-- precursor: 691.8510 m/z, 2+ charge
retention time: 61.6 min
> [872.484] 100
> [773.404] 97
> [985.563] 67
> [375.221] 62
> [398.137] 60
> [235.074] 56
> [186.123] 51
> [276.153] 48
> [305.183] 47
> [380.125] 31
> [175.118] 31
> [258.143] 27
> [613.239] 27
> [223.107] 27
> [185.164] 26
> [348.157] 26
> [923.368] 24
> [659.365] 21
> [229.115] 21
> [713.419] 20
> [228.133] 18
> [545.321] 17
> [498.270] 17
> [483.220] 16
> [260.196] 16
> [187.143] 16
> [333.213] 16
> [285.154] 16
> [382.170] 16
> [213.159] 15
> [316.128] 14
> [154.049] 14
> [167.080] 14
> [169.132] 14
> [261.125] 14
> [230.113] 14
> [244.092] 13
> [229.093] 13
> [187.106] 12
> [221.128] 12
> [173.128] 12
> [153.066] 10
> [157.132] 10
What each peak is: y2 276.15 | y3 375.22 | y5 545.32 | y6 659.37 | y7 773.40 | y8 872.48 | y9 985.56 | b3 398.14 | y2-H2O 258.14 | b3-H2O 380.13 | a2 223.11 | internal LV-CO 185.16 | internal LV 213.16 | internal NN 229.09 | internal VE 229.12 | internal SM(ox) 235.07 | internal M(ox)L 261.13 | internal NGI 285.15 | internal SM(ox)L 348.16
Proposed sequence: YSM(ox)LVNNGIVEK
Reliability: confident, 99%
Calculated mass: 1381.6912 Da
Precursor error: -2.7 ppm
Backbone bonds with an ion: 7 of 11
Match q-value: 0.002
Precursor neutral mass: 1381.687 Da

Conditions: Peptides were produced with trypsin as the protease. For these measurements the instrument was Q Exactive.